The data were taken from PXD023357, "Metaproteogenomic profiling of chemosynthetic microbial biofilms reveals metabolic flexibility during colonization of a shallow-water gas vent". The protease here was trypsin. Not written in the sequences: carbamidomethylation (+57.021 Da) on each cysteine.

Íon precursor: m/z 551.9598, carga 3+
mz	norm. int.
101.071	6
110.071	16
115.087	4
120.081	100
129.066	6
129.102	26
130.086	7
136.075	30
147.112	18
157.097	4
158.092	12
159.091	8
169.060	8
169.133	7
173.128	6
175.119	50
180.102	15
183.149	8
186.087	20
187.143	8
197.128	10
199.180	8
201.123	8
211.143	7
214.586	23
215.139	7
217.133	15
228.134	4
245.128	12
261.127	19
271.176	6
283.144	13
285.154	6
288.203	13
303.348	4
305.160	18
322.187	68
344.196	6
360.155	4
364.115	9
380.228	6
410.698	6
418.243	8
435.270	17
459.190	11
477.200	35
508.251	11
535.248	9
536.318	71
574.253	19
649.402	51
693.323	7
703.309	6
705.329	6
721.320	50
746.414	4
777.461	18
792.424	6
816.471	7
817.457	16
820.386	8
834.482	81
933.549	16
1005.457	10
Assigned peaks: 175.119 (y1) | 288.203 (y2) | 435.270 (y3) | 536.318 (y4) | 649.402 (y5) | 777.461 (y6) | 834.482 (y7) | 933.549 (y8) | 261.127 (b2) | 477.200 (b4) | 574.253 (b5) | 721.320 (b6) | 820.386 (b7) | 158.092 (y1-NH3) | 271.176 (y2-NH3) | 418.243 (y3-NH3) | 380.228 (y6-H2O(2+)) | 816.471 (y7-H2O) | 817.457 (y7-NH3) | 197.128 (b2-CH4SO) | 459.190 (b4-H2O) | 703.309 (b6-H2O) | 693.323 (a6) | 129.102 (int. VG-CO) | 157.097 (int. VG) | 186.087 (int. GQ) | 187.143 (int. LT-CO) | 215.139 (int. LT) | 217.133 (int. PF-CO) | 245.128 (int. PF) | 285.154 (int. VGQ) | 344.196 (int. PFV) | 360.155 (int. DPF) | 364.115 (int. M(+15.99)TD) | 101.071 (Q immonium) | 120.081 (F immonium)
Shortlist:
  IM(+15.99)TDPFVGQLTFIR (almost certain)
Calculated mass: 1652.8596 Da; Mass error: -1.2 ppm; Intensity explained: 69%; Cleavages seen: 11 of 13